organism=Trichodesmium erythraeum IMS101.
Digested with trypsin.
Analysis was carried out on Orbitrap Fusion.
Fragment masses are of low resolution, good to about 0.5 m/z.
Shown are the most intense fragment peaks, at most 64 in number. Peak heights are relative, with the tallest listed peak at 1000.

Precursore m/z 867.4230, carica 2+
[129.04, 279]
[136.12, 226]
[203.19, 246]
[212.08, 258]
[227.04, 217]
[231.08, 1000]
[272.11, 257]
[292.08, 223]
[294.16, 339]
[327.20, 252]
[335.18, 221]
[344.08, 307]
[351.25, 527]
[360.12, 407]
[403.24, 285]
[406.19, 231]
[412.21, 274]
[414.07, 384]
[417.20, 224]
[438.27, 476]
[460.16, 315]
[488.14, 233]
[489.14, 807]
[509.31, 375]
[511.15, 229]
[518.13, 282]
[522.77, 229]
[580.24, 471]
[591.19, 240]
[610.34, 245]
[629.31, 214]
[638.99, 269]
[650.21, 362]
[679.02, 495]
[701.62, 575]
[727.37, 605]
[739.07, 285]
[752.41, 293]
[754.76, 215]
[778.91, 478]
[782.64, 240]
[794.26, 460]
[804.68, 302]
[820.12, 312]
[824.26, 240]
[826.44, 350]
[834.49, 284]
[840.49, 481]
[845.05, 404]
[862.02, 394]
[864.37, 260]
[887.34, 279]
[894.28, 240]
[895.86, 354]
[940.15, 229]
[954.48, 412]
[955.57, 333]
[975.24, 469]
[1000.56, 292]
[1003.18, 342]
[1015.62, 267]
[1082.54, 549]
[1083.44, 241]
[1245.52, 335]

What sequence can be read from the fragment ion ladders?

Precursor at m/z 867.4230 and 2+, hence neutral mass 1732.831 Da.

Take water plus a proton (19.018) as the start and read the y series from the C-terminus:
y2 294.16: +275.14 = possibly C(+57.02) + D, or F + K/Q, or K/Q + M(+15.99) (order not shown)
y3 351.25: +57.09 = G
y4 438.27: +87.02 = S
y5 509.31: +71.04 = A
y6 580.24: +70.93 = A
y7 727.37: +147.13 = F
y8 840.49: +113.12 = L/I
y9 954.48: +113.99 = N
y10 1082.54: +128.06 = K/Q
y11 1245.52: +162.98 = Y
Last y ion to whole peptide (MH+): 488.32 = a gap that this step does not resolve

b series, N-terminal end first, starting from the mass of a proton (1.007):
b2 231.08: +230.07 = possibly D + D, or E + T, or M + V (order not shown)
b3 360.12: +129.04 = E
b4 489.14: +129.02 = E
b(n) 894.28: +405.14 = a gap that this step does not resolve

From these steps alone: [230.07 Da]EEY(K/Q)NLFAASG[275.14 Da]. Mass does not tell L from I, so L stands for either.

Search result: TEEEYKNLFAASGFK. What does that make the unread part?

230.07: TE, 230.090 by calculation
275.14: FK, 275.163 by calculation
The peptide's calculated mass is 1732.831 Da.

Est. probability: 99%
Ion assignments:
129.04,y1-18
136.12,imm Y
203.19,a2
231.08,b2
294.16,y2
351.25,y3
360.12,b3
438.27,y4
489.14,b4
509.31,y5
580.24,y6
727.37,y7
752.41,y13^2+ or a6
840.49,y8
894.28,b7
954.48,y9
1082.54,y10
1083.44,y10 13C
1245.52,y11